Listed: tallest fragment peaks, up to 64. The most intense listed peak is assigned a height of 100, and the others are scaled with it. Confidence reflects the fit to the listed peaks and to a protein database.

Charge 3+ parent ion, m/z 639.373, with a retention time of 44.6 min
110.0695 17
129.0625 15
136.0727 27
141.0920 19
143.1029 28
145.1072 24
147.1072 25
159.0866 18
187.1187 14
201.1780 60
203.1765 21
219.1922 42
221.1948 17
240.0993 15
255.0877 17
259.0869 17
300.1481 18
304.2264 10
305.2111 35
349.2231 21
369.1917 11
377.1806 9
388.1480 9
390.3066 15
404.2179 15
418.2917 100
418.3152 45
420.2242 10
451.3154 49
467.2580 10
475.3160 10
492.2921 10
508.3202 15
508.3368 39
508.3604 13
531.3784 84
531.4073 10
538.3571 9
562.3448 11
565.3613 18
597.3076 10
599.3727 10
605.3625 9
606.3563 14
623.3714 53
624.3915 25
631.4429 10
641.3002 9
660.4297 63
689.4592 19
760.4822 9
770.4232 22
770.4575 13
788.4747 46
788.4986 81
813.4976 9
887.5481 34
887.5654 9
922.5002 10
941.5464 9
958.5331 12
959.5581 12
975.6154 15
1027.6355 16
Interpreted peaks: y1 (451.3154) | y2 (508.3368) | y3 (623.3714) | y4 (770.4232) | y6 (958.5331) | b1 (418.2917) | b2 (531.3784) | b3 (660.4297) | b4 (788.4747) | b5 (887.5481) | b4-H2O (770.4575) | b6-NH3 (941.5464) | a1 (390.3066) | a4 (760.4822) | whole tag (305.2111)
Likeliest peptide: [iTRAQ8plex]-LIEQVASTFN[Deamidated]GK[iTRAQ8plex]
Estimated confidence: confident, 99%
Not ruled out: none found
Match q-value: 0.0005
From protein: Tropinone reductase (Ahy_B03g063056, A0A444ZW24)

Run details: The sample derives from Arachis hypogaea. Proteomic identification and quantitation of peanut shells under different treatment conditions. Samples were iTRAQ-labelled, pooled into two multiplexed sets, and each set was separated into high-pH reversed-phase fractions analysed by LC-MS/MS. Recorded for this sample: run type: fraction series; material: shell; extract: high-pH reversed-phase peptide fraction; itraq channels: mixed treatment conditions. The proteins had been digested by trypsin. Analysis was carried out on TripleTOF 5600.